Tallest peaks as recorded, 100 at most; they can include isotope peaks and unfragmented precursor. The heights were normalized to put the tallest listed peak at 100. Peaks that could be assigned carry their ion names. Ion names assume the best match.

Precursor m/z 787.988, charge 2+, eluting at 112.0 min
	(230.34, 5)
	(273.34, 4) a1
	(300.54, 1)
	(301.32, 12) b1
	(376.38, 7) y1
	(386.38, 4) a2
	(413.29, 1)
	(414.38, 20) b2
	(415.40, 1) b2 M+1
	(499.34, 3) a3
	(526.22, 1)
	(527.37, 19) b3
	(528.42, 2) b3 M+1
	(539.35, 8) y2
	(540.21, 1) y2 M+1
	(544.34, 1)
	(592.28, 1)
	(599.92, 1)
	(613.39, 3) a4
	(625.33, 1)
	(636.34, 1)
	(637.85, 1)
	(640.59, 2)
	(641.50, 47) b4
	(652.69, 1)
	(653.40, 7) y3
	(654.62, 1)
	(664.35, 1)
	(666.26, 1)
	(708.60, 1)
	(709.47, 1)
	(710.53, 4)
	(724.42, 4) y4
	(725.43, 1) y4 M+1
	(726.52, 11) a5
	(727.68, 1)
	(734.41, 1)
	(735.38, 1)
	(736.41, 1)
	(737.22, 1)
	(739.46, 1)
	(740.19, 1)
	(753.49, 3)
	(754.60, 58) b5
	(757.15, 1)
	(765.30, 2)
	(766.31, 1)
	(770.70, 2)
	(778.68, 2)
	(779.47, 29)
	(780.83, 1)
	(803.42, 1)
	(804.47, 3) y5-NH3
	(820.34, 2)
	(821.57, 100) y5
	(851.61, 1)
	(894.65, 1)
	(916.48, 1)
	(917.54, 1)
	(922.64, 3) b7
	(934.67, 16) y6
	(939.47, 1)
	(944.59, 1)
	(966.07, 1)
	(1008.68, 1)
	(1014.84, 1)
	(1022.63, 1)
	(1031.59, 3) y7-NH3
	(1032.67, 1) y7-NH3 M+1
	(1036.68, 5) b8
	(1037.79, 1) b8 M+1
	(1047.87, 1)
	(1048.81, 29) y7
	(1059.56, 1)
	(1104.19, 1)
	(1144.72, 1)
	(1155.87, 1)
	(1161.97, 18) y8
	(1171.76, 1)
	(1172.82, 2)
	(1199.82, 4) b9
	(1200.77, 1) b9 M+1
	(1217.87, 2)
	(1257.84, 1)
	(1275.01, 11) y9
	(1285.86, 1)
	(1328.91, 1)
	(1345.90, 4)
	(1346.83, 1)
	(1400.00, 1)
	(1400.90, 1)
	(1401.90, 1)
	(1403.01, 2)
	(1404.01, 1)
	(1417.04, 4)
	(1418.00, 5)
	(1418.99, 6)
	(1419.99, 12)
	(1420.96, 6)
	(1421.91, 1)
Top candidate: (tmt)-ALLNLPANYK(tmt)
Assignment confidence: 99%
Mods: a TMT 6/10/11-plex tag on the N-terminus and a TMT 6/10/11-plex tag on K10
Elemental formula: C68[13C]8H125N15[15N]2O18
Monoisotopic mass: 1573.9598 Da
Matched intensity: 76%
Bonds covered: 9 of 9
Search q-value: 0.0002
Precursor neutral mass: 1573.961 Da

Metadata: The sample was prepared from Paratrimastix pyriformis. Sample conditions: material: cells; tmt channels: differential centrifugation subcellular fractions (LOPIT). Proteins were proteolysed with trypsin. The spectra come from Orbitrap Fusion, and fragmentation was by CID. Fragment masses are of low resolution, good to about 0.5 m/z.